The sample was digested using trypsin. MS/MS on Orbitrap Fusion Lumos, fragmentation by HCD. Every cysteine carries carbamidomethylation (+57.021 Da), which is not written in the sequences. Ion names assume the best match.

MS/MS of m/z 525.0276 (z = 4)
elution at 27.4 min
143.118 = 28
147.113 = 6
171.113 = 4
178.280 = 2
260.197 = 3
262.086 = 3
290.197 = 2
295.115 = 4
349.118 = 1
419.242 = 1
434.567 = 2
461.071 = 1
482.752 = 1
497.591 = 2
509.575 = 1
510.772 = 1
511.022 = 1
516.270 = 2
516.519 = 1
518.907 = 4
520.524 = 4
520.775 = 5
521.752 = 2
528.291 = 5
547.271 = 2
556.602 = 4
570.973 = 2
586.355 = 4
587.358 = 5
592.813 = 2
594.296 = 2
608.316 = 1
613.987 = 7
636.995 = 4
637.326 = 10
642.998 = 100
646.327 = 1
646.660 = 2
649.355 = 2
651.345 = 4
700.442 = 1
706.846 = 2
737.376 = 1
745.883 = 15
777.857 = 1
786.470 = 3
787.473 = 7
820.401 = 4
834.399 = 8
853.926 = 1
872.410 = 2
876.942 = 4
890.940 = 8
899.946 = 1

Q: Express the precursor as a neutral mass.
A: The m/z less the proton mass (1.00728), all multiplied by 4, is 2096.081 Da.

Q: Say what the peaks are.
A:
- 143.118: a2
- 147.113: y1
- 171.113: b2
- 260.197: y2
- 510.772: y16++++
- 511.022: y16++++ isotope
- 520.524: p-H2O++++
- 520.775: p-NH3++++
- 528.291: y8++
- 570.973: y13+++
- 592.813: y9++
- 613.987: y14+++
- 642.998: y15+++
- 649.355: y10++

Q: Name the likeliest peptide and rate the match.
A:
  GLSEREQLEHTRQCLIK: firm